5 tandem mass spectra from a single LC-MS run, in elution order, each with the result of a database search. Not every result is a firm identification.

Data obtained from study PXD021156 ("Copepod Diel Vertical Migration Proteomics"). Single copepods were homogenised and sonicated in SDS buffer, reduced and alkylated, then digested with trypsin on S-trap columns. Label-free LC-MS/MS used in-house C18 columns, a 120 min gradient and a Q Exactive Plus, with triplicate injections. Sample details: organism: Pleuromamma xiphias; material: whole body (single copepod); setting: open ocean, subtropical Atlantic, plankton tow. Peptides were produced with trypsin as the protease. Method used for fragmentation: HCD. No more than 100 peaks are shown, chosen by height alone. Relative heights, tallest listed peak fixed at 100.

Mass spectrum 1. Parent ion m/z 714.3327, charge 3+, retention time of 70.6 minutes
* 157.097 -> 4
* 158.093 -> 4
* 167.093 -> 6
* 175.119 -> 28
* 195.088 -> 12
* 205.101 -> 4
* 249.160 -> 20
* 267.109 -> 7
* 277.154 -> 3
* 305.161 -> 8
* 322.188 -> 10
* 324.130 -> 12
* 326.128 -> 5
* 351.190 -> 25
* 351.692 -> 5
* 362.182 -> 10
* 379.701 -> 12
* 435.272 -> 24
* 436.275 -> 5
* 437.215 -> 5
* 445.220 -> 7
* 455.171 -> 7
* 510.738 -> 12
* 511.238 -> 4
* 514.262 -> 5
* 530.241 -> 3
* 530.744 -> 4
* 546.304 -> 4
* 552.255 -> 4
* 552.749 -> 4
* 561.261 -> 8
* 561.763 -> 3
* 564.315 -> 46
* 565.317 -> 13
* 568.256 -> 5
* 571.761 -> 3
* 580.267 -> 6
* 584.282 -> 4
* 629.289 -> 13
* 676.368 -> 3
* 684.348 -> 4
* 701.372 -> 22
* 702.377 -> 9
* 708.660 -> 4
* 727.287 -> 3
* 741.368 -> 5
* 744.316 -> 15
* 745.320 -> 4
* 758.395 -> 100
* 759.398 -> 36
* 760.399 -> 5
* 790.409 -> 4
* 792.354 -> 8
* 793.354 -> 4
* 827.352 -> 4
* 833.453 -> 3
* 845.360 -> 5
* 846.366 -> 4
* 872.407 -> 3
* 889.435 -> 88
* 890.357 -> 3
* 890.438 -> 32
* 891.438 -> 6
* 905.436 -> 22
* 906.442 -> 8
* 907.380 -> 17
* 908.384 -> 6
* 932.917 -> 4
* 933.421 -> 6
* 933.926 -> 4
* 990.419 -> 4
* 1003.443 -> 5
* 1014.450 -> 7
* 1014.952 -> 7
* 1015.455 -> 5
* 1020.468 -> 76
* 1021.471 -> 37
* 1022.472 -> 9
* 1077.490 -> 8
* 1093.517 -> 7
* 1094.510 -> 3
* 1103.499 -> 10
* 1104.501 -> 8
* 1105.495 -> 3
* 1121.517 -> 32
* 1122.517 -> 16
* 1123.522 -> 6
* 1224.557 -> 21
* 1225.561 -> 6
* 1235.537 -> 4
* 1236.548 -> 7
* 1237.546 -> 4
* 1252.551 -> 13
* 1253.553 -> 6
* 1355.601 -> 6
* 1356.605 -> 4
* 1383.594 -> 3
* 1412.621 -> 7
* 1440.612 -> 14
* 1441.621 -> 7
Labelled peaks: nothing assigned
Plausible peptides: no reliable match

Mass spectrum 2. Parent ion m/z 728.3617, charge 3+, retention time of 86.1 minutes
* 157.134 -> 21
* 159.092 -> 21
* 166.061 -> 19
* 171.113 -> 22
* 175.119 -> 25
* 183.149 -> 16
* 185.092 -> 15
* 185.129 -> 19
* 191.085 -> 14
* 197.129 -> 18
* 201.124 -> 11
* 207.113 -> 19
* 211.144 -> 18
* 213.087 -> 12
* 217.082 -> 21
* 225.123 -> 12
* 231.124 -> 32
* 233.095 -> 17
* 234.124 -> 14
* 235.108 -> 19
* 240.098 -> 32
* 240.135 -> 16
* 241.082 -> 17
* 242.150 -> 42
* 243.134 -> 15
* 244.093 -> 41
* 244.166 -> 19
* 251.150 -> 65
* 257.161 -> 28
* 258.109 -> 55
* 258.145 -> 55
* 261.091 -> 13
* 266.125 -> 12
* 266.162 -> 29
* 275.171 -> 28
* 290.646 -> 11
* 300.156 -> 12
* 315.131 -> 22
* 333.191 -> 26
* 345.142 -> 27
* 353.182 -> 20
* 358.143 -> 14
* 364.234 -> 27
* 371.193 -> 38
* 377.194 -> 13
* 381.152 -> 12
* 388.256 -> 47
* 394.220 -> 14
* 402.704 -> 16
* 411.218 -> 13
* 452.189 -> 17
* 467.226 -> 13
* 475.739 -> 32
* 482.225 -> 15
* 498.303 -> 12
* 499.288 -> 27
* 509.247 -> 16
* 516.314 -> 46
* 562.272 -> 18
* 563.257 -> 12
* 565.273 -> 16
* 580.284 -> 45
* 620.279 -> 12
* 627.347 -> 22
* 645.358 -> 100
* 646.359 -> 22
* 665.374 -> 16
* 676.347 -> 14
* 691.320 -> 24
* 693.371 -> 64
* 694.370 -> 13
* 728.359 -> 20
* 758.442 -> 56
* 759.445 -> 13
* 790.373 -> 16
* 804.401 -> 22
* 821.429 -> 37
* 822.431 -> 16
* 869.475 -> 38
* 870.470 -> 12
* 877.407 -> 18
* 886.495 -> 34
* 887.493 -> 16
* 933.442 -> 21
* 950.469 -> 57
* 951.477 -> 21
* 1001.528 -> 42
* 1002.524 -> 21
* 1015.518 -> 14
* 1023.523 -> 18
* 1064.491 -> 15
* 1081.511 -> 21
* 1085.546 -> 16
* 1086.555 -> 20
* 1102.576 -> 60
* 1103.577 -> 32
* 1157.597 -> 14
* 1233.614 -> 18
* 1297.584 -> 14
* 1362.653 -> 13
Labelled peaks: nothing assigned
Plausible peptides: not identified

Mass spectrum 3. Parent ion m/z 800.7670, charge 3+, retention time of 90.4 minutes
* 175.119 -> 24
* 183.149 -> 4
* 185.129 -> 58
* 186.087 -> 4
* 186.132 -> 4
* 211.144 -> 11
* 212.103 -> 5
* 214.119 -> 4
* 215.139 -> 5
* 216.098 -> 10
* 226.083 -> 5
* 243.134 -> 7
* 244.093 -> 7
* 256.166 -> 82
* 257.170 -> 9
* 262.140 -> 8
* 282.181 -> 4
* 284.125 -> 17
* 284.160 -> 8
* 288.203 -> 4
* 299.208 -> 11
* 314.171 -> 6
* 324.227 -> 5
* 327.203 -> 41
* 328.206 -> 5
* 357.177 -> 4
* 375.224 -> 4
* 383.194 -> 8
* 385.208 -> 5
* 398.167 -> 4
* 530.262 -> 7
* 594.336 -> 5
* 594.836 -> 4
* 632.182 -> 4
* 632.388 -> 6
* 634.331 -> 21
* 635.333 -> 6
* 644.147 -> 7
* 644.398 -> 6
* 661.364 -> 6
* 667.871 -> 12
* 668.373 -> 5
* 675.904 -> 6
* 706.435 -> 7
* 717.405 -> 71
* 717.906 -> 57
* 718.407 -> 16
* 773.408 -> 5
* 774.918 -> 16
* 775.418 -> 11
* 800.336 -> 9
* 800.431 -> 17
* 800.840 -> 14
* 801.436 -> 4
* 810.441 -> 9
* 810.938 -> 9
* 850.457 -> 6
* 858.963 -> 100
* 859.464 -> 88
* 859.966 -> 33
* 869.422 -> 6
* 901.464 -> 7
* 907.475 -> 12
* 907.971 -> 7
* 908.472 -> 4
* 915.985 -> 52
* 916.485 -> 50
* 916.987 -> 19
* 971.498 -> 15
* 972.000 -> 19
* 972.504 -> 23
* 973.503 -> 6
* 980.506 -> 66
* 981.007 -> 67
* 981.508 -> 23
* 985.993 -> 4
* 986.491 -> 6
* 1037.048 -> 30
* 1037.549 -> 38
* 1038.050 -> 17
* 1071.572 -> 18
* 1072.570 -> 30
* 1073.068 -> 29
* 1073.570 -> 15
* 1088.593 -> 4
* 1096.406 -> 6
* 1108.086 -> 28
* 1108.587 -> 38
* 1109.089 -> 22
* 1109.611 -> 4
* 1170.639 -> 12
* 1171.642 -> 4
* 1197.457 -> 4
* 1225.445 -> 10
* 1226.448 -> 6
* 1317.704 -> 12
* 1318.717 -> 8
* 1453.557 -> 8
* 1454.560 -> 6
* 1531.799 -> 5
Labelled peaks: nothing assigned
Plausible peptides: unidentified

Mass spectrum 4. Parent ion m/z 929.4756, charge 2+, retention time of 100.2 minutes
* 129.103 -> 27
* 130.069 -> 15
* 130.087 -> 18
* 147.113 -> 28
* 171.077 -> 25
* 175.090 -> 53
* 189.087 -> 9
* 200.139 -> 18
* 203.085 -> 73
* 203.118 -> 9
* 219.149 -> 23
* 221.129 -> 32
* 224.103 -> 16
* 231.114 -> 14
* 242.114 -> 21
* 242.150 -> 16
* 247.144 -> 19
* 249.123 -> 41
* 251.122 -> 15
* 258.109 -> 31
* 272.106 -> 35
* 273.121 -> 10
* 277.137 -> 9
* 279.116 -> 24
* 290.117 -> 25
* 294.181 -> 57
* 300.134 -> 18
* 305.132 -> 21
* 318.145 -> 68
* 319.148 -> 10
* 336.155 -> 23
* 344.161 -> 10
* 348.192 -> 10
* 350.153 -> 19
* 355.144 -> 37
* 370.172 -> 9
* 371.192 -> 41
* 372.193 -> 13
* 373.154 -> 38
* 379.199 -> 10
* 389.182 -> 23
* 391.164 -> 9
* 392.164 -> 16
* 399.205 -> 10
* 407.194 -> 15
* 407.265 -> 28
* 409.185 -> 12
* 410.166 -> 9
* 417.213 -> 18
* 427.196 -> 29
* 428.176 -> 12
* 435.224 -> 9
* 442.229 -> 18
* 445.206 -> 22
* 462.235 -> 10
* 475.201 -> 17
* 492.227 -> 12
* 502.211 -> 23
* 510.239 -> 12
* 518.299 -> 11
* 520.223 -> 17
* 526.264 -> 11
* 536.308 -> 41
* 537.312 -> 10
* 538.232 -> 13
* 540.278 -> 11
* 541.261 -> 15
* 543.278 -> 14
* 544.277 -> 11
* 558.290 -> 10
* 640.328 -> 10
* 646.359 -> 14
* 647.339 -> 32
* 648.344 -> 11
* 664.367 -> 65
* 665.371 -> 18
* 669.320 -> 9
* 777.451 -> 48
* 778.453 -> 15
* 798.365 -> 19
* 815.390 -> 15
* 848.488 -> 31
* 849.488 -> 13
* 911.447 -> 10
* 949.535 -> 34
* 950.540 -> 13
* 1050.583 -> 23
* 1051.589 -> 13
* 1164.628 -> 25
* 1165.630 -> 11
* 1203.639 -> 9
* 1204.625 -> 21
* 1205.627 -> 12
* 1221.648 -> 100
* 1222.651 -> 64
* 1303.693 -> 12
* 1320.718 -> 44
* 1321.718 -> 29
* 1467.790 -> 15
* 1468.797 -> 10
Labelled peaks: nothing assigned
Plausible peptides: unidentified

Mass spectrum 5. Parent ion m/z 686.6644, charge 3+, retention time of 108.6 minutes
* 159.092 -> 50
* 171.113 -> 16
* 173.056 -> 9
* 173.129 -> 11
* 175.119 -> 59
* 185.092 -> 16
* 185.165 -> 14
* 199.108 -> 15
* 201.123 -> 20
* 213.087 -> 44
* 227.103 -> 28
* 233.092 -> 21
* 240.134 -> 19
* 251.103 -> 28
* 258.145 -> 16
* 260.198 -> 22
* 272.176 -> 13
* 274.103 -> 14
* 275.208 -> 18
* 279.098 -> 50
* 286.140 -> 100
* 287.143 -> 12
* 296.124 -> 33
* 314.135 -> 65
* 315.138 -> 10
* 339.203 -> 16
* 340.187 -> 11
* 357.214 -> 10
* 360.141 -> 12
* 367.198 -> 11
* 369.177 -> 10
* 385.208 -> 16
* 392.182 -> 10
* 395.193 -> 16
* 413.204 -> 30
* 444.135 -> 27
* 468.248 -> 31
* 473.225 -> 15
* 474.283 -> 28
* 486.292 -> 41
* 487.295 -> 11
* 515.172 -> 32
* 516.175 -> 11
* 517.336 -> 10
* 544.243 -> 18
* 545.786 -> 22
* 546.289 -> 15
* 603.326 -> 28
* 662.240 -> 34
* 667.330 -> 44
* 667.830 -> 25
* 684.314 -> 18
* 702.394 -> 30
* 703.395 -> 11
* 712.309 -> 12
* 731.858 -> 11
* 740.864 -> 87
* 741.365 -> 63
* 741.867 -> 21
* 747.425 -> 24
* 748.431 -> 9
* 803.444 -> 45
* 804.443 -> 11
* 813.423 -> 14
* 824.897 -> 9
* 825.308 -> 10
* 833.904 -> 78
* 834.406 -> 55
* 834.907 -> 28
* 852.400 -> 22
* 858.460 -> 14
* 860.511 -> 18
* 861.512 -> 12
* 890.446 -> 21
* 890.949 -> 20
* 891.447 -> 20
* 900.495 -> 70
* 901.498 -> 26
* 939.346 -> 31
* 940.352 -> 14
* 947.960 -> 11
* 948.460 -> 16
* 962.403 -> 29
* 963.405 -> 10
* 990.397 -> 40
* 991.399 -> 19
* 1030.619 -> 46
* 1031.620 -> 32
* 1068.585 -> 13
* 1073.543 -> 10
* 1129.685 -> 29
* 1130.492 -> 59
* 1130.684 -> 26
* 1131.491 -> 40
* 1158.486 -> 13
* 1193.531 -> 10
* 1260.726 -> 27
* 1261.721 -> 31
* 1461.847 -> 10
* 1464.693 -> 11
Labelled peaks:
mz,ion
175.119,y1
474.283,y3
603.326,y4
702.394,y5
803.444,y6
900.495,y7
1068.585,y9
667.330,y12^2+
740.864,y13^2+
833.904,y14^2+
890.446,y15^2+
947.960,y16^2+
279.098,b2
392.182,b3
990.397,b8
1158.486,b10
731.858,y13-H2O^2+
824.897,y14-H2O^2+
251.103,a2
962.403,a8
1130.492,a10
367.198,internal-PAPT
159.092,imm W
667.830,y12^2+ isotope
703.395,y5 isotope
741.365,y13^2+ isotope
741.867,y13^2+ 2nd isotope
804.443,y6 isotope
834.406,y14^2+ isotope
834.907,y14^2+ 2nd isotope
890.949,y15^2+ isotope
891.447,y15^2+ 2nd isotope
901.498,y7 isotope
948.460,y16^2+ isotope
963.405,a8 isotope
991.399,b8 isotope
1131.491,a10 isotope
Plausible peptides:
1. YDLWFGGEPAPTVEWLR and a sodium ion in place of a proton (+21.982 Da), position not fixed by the fragments (90%)